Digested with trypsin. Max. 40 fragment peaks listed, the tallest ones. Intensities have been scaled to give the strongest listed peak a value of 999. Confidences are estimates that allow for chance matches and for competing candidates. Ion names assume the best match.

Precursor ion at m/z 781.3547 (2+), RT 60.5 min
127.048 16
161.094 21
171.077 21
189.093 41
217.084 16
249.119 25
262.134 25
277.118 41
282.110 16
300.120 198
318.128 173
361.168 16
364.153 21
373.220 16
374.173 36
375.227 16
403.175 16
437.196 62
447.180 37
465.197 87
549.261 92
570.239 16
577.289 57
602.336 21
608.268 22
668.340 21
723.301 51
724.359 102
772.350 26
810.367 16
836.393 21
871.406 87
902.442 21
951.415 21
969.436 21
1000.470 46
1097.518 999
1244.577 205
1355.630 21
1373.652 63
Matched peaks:
- 161.094: a2
- 171.077: b2-H2O
- 217.084: internal SE
- 277.118: internal EF
- 300.120: b3-H2O
- 318.128: b3
- 364.153: internal SEF
- 374.173: internal EFP
- 375.227: y3
- 447.180: b4-H2O
- 465.197: b4
- 549.261: y9 2+
- 577.289: y5
- 723.301: internal PEFFSD
- 724.359: y6
- 772.350: precursor-H2O 2+
- 871.406: y7
- 1000.470: y8
- 1097.518: y9
- 1244.577: y10
- 1355.630: y11-H2O
- 1373.652: y11
Top candidate: TSEFPEFFSDLDK
Estimated probability: 99%
Alternatives: none in contention
Monoisotopic mass: 1560.6984 Da
Mass error: -2.3 ppm
Precursor neutral mass: 1560.695 Da
Order taken from the database: T1-S2, S9-D10, L11-K13